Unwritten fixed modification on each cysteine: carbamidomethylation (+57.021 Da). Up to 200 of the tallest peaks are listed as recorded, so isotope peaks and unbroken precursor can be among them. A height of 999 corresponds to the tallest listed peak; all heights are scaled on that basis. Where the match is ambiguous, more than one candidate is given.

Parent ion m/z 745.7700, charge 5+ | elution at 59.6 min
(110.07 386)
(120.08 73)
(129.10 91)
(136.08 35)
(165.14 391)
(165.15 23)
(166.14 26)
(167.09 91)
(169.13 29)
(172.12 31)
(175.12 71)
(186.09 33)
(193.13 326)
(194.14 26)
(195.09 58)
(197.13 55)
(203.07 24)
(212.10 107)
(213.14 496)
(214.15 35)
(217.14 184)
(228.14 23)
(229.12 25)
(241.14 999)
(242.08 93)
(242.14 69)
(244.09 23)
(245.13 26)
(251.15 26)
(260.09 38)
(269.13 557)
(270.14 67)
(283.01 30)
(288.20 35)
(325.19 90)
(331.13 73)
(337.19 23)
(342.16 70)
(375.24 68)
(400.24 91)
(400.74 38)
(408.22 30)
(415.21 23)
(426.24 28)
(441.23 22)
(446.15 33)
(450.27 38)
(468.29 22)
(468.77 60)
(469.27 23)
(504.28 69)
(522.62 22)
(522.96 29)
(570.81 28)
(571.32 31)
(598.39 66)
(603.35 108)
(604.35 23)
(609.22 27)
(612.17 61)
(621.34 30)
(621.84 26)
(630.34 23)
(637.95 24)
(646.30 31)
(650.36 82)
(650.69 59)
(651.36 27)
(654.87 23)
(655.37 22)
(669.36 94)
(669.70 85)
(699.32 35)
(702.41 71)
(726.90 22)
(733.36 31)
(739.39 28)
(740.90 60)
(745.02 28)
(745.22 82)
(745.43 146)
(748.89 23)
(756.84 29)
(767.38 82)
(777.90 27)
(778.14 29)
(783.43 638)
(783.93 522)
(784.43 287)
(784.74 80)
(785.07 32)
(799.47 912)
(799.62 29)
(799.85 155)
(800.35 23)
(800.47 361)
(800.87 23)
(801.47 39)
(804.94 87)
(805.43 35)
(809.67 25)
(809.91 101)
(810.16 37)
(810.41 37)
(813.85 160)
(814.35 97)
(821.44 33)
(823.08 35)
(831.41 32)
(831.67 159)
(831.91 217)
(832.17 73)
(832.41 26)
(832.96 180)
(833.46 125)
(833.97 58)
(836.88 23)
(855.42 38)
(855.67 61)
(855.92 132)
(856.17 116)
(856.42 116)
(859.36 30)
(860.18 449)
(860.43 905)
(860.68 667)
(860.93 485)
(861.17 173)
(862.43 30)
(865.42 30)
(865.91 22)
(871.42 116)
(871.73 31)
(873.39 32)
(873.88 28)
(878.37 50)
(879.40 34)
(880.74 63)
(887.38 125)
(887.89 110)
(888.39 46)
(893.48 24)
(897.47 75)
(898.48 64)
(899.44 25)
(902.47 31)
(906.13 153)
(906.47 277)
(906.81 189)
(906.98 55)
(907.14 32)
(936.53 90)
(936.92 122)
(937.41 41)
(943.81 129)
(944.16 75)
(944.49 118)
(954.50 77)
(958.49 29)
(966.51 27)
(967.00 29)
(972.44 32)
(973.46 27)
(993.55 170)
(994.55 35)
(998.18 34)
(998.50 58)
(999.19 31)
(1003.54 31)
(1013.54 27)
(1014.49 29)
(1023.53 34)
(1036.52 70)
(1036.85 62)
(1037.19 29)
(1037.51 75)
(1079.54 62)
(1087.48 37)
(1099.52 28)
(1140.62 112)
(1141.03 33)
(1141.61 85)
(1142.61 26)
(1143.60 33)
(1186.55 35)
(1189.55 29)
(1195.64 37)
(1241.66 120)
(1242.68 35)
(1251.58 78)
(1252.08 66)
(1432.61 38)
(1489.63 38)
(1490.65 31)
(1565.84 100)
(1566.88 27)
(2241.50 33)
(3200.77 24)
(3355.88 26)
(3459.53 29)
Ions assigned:
- 110.07: immonium H
- 120.08: immonium F
- 136.08: immonium Y
- 175.12: y1
- 242.08: int(DSG-H2O)
- 244.09: int(GAD)
- 260.09: int(DSG)
- 288.20: y2
- 325.19: int(PNI)
- 331.13: int(DSGA)
- 342.16: int(GHF)
- 375.24: y3
- 400.24: y7^2
- 400.74: y7^2 isotope
- 441.23: int(GHFV)
- 468.77: y8^2
- 469.27: y8^2 isotope
- 504.28: y4
- 522.62: y14^3
- 522.96: y14^3 isotope
- 570.81: y10^2
- 603.35: y5
- 604.35: y5 isotope
- 621.34: y11^2
- 621.84: y11^2 isotope
- 650.36: y17^3
- 650.69: y17^3 isotope
- 669.36: y18^3
- 669.70: y18^3 isotope
- 702.41: y6
- 783.43: y14^2
- 783.93: y14^2 isotope
- 784.43: y14^2 2nd isotope
- 799.47: y7
- 832.96: y15^2
- 833.46: y15^2 isotope
- 833.97: y15^2 2nd isotope
- 860.43: y23^3
- 897.47: y16-H2O^2
- 906.13: y24^3
- 906.47: y24^3 isotope
- 906.81: y24^3 2nd isotope
- 907.14: y24^3 3rd isotope
- 936.53: y8
- 943.81: y25^3
- 966.51: y17-NH3^2
- 993.55: y9
- 994.55: y9 isotope
- 998.18: y26^3
- 1003.54: y18^2
- 1036.52: y27^3
- 1036.85: y27^3 isotope
- 1037.19: y27^3 2nd isotope
- 1140.62: y10
- 1241.66: y11
- 1565.84: y14
Candidate peptides: {"[Carbamyl]-MLDSGADYLHLDVMDGHFVPNITFGHPVVESLR": "90%"}
Modifications: carbamylation on the N-terminus; Formula: C166H250N44O50S2; Theoretical neutral mass: 3723.7814 Da; Matched intensity: 39%; Cleavages seen: 20 of 32; Observed mass: 3723.814 Da

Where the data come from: The analysed material came from Homo sapiens. Protein cleavage by trypsin. Acquired with HCD fragmentation.